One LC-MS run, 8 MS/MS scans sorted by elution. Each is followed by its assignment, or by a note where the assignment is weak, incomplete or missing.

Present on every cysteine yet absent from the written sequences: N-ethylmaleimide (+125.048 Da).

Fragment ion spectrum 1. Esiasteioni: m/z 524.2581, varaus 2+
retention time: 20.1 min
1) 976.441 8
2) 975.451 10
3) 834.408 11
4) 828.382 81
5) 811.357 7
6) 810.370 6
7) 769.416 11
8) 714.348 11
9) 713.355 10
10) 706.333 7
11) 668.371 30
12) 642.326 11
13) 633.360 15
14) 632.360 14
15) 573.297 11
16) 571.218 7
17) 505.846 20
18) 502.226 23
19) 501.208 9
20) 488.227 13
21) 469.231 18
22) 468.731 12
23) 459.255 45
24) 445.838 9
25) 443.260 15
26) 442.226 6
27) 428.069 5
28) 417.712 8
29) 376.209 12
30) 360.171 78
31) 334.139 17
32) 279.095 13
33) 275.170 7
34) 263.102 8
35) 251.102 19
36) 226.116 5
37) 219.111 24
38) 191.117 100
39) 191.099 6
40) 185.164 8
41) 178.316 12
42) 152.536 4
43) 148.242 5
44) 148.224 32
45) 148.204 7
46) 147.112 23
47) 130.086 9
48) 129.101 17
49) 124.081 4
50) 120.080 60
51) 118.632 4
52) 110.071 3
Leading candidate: DYTPQPAQK (prob. 0.99)
Matched intensity: 17%
Fragment assignments: y_1 +K 147.112 | y_2 +Q 275.170 | y_4 +PA 443.260 | y_6 +PQ 668.371 | y_7 +T 769.416 | b_2 +DY 279.095 | y_1-H2O 129.101 | y_1-NH3 130.086 | y_7-H2O^2+ 376.209 | a_2 251.102

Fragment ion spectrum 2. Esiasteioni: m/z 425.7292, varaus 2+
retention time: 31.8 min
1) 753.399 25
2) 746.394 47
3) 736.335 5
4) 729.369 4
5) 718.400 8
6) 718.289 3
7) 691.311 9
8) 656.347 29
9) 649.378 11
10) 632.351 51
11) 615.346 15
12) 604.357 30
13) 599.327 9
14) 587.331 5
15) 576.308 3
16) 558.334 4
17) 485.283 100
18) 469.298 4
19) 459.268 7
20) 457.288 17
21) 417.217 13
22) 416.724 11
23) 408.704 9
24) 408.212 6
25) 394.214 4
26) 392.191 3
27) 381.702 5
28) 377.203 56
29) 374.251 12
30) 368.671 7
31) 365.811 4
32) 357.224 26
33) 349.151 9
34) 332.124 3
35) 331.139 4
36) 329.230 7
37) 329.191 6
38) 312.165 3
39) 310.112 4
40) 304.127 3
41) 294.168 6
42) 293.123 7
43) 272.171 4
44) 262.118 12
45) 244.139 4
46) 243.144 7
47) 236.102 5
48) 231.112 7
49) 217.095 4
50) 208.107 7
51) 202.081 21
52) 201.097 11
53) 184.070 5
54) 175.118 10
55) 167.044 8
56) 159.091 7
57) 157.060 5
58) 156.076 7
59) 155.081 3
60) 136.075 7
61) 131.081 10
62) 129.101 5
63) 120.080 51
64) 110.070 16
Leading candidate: PPGGGGVPGR (prob. 0.99)
Matched intensity: 33%
Fragment assignments: y_1 +R 175.118 | y_3 +PG 329.191 | y_5 +GV 485.283 | y_5^2+ 243.144 | y_7 +GG 599.327 | y_8 +G 656.347 | y_9 +P 753.399 | y_9^2+ 377.203 | y_3-NH3 312.165 | parent-H2O^2+ 416.724 | parent-NH3^2+ 417.217

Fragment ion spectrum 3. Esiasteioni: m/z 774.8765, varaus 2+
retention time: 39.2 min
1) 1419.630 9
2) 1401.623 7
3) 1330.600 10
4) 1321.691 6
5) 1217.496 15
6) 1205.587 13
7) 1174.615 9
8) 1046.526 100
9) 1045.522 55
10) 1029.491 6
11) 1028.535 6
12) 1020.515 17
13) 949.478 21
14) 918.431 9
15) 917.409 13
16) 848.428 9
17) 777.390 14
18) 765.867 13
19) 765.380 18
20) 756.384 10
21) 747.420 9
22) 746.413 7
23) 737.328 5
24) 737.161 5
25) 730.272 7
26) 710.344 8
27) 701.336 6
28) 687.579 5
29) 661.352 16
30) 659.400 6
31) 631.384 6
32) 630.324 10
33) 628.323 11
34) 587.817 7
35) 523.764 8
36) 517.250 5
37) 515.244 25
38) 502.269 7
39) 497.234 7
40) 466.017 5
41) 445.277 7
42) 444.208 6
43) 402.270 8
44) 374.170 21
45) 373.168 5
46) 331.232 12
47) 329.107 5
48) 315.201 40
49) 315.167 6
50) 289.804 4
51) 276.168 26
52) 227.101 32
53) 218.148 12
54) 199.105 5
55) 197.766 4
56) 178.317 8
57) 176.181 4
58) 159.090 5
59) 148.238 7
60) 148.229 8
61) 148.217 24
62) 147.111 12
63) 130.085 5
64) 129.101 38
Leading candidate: AGNTGQATAFINGGNR (prob. 0.90)
Matched intensity: 12%
Fragment assignments: y_5 517.250 | y_6 +I 630.324 | y_7 +F 777.390 | y_8 +A 848.428 | y_9 +T 949.478 | y_10 +A 1020.515 | y_12 +GQ 1205.587 | parent-H2O^2+ 765.867

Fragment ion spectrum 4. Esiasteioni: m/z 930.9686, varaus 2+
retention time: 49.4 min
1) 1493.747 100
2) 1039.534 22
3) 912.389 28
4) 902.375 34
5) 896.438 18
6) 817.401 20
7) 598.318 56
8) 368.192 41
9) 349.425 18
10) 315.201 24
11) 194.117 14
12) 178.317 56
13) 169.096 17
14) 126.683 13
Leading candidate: PAAQPEVEADLAAPDAPAK (prob. 0.90)
Matched intensity: 56%
Fragment assignments: y_3 +PAK 315.201 | y_6 +PDA 598.318 | y_11 1039.534 | y_15 1493.747 | b_2 +PA 169.096 | b_4 +AQ 368.192

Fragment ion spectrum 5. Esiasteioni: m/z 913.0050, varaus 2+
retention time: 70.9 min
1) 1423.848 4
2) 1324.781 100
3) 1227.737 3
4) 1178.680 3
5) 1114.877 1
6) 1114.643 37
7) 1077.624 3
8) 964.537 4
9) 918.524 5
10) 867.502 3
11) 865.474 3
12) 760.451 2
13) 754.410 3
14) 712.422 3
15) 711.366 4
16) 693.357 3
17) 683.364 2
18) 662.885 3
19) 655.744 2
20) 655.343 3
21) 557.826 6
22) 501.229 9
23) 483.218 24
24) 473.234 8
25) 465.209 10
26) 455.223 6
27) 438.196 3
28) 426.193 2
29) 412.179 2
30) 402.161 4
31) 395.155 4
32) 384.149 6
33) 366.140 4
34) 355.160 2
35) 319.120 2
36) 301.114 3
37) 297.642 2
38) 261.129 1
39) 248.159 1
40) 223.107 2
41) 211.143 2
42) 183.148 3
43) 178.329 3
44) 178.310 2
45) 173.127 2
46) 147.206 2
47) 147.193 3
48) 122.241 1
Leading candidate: GN[+0.9840]GATVPIPVSASNVVITK (prob. 0.85) / anything else (prob. 0.15)
Matched intensity: 74%
Fragment assignments: y_2 +TK 248.159 | y_7 760.451 | y_9 +SA 918.524 | y_11 +PV 1114.643 | y_11^2+ 557.826 | y_12 +I 1227.737 | y_13 +P 1324.781 | y_14 +V 1423.848 | y_14^2+ 712.422 | b_4 301.114 | b_5 +T 402.161 | b_6 +V 501.229 | b_8 +PI 711.366 | b_5-H2O 384.149 | b_6-H2O 483.218 | b_8-H2O 693.357 | a_6 473.234 | internal PI-CO 183.148 | internal PI 211.143

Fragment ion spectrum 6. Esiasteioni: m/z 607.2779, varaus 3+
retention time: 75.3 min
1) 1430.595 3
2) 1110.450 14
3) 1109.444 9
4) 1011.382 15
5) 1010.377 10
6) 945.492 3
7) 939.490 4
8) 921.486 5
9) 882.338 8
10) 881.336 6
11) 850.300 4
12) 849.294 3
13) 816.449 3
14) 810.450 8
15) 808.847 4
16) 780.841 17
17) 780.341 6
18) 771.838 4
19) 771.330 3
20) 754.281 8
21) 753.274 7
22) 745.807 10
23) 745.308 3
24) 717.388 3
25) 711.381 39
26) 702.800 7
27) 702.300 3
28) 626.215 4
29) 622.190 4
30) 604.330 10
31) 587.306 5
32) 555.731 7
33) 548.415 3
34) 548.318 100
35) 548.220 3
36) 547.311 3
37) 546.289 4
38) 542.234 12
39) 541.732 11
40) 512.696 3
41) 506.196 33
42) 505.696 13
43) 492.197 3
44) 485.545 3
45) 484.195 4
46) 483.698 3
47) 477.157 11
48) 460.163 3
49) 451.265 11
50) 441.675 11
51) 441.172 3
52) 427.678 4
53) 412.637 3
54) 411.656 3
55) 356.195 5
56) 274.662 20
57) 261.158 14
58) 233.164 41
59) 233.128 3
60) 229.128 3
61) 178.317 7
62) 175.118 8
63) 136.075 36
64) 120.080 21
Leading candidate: IFPNEVQEVYPYLR plus an iron(III) ion in place of three protons (+52.911 Da), site not determined (prob. 0.90)
Fragment assignments: y_1 +R 175.118 | y_3 +YL 451.265 | y_4 +P 548.318 | y_4^2+ 274.662 | y_5 +Y 711.381 | y_5^2+ 356.195 | y_6 +V 810.450 | y_7 +E 939.490 | y_12^2+ 780.341 | b_2 +IF 261.158 | b_6 753.274 | b_7 +Q 881.336 | b_8 +E 1010.377 | b_9 +V 1109.444 | y_7-H2O 921.486 | y_12-H2O^2+ 771.330 | a_2 233.164 | Imm-F 120.080 | Imm-Y 136.075 | y_12-H2O^2+ iso1 771.838

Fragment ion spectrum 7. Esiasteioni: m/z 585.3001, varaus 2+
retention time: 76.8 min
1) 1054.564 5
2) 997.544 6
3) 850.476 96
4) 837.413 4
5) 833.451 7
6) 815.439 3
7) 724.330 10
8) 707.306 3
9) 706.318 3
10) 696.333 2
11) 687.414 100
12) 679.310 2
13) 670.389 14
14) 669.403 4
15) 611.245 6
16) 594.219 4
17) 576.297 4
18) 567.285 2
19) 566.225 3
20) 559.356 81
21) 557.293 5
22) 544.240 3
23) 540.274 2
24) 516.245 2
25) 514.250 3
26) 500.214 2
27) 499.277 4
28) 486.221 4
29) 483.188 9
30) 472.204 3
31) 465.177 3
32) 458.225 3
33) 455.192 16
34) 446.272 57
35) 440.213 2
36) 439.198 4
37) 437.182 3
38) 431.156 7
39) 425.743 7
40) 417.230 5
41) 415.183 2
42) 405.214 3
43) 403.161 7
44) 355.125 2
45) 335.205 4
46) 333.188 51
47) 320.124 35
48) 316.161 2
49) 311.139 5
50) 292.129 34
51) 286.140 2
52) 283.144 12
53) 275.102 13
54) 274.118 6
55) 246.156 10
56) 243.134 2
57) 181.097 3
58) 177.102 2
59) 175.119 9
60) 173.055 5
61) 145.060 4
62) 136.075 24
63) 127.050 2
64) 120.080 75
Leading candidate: N[+0.9840]GFYQLLSAR (prob. 0.99)
Matched intensity: 89%
Fragment assignments: y_1 +R 175.119 | y_2 +A 246.156 | y_3 +S 333.188 | y_4 +L 446.272 | y_5 +L 559.356 | y_6 +Q 687.414 | y_7 +Y 850.476 | y_7^2+ 425.743 | y_8 +F 997.544 | y_8^2+ 499.277 | y_9 +G 1054.564 | b_2 +N[+0.9840]G 173.055 | b_3 +F 320.124 | b_4 +Y 483.188 | b_5 +Q 611.245 | b_6 +L 724.330 | b_7 +L 837.413 | y_3-NH3 316.161 | y_6-H2O 669.403 | y_6-NH3 670.389 | y_6-H2O^2+ 335.205 | y_7-NH3 833.451 | y_7-NH3^2+ 417.230 | b_4-H2O 465.177 | b_5-NH3 594.219 | b_6-H2O 706.318 | b_6-NH3 707.306 | a_2 145.060 | a_3 292.129 | a_4 455.192 | a_6 696.333 | parent-H2O^2+ 576.297 | internal FY-CO 283.144 | internal FY 311.139 | internal YQL 405.214 | internal FYQ 439.198 | Imm-F 120.080 | Imm-Y 136.075

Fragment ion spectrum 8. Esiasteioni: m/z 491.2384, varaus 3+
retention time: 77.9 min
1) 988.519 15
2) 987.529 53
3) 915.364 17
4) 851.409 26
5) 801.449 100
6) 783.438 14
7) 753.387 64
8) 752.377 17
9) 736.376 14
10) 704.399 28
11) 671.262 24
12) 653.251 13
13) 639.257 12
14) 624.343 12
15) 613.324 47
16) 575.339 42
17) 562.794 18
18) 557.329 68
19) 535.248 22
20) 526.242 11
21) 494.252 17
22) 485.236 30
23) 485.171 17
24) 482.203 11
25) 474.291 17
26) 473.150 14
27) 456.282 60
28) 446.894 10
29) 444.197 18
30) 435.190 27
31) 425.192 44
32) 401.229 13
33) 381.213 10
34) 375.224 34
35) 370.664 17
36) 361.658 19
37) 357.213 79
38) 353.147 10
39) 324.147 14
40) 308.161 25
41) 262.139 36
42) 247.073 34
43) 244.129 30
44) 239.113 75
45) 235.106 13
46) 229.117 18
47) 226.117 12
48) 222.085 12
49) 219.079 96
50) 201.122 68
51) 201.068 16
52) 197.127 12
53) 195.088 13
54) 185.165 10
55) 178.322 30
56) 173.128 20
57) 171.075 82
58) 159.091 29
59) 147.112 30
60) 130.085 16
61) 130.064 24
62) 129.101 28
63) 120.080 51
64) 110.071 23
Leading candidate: not identified

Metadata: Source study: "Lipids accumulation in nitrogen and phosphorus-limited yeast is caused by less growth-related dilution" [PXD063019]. The study's record names Yarrowia lipolytica and Rhodotorula toruloides. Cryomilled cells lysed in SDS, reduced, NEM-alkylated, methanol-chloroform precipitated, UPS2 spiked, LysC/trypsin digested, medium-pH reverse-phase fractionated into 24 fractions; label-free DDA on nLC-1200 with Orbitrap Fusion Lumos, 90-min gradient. Conditions of this sample: strain: IFO0880; material: cells; method: label-free data-dependent acquisition, Orbitrap Fusion Lumos. The digesting enzyme was trypsin. Tandem mass spectra were obtained by HCD.